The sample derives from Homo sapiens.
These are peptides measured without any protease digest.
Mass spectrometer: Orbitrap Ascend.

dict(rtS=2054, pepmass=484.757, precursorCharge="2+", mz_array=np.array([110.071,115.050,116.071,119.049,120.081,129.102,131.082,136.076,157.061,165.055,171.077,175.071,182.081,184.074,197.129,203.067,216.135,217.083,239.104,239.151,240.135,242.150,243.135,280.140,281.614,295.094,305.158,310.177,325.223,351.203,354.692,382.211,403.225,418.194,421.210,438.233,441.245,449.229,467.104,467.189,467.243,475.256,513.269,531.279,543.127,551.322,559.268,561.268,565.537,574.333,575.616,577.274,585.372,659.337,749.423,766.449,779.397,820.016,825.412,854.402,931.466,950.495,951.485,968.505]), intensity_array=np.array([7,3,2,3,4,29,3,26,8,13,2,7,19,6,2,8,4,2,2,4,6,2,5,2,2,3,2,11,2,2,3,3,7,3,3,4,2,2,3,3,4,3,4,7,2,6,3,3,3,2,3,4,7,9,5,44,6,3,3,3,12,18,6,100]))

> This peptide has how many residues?
Peptide length = 8 residues.

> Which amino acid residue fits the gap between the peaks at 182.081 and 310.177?
Peak-to-peak difference 128.096; matches lysine (K), residue mass 128.095.

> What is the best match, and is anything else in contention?
SDSKIQKY
Probability: 99%

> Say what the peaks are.
968.505 (parent), 766.449 (y6), 136.076 (imm. Y), 182.081 (y1), 310.177 (y2), 659.337 (b6), 203.067 (b2), 175.071 (a2), 531.279 (b5), 551.322 (y4), 749.423 (y6-NH3), 513.269 (b5-H2O), 438.233 (y3), 421.210 (y3-NH3), 418.194 (b4), 441.245 (y7 2+)